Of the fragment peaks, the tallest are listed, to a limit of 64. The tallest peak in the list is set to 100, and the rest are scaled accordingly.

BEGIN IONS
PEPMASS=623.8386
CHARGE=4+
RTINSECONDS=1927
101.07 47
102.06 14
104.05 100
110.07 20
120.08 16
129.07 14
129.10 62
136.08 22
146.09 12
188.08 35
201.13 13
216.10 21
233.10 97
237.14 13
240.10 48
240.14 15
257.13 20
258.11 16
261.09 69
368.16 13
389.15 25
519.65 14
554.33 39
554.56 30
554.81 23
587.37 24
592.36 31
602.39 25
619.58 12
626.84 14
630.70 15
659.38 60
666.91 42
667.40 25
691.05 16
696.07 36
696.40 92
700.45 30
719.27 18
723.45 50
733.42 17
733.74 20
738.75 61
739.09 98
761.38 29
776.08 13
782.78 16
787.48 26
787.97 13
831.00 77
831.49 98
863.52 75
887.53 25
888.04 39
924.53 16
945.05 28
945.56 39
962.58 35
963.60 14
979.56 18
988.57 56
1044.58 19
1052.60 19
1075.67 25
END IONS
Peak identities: Q immonium at 101.07, E immonium at 102.06, M immonium at 104.05, y1-H2O at 129.10, Y immonium at 136.08, y2-NH3 at 201.13, QS internal at 216.10, a2 at 233.10, EQ-H2O internal at 240.10, QQ internal at 257.13, EQ internal at 258.11, b2 at 261.09, b3 at 389.15, y14^3 at 554.33, y5 at 587.37, y10^2 at 602.39, parent-NH3^4 at 619.58, y17^3 at 659.38, y11^2 at 666.91, y6 at 700.45, b6 at 719.27, y12^2 at 723.45, y13^2 at 787.48, y14^2 at 831.00, y14^2+i at 831.49, y7 at 863.52, y15^2 at 887.53, y15^2+i at 888.04, y16^2 at 945.05, y8-NH3 at 945.56, y8 at 962.58, y17-H2O^2 at 979.56, y17^2 at 988.57, y18^2 at 1052.60, y9 at 1075.67
Shortlist:
1) MEQQSDLSQIEKIVYLNRVAK	99%
Molecular formula: C108H182N30O35S
Precursor error: +5.9 ppm
Bonds covered: 15 of 20
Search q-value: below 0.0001
Protein: Small ribosomal subunit protein uS5 (rpsE, A0A4P6HNS7)
Residues whose order the peaks leave open: M1-E2, N17-K21

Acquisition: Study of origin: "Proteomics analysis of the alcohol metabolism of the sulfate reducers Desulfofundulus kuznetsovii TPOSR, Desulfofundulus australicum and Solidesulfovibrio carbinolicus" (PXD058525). Sample conditions: material: cells; genotype: wild type; treatment: electron donor: ethanol; dose: 20 mM; medium: sulfate basal medium with cobalt and vitamin B12; time: mid-exponential phase. Proteins were proteolysed with trypsin. Measured on Orbitrap Exploris 480 (HCD).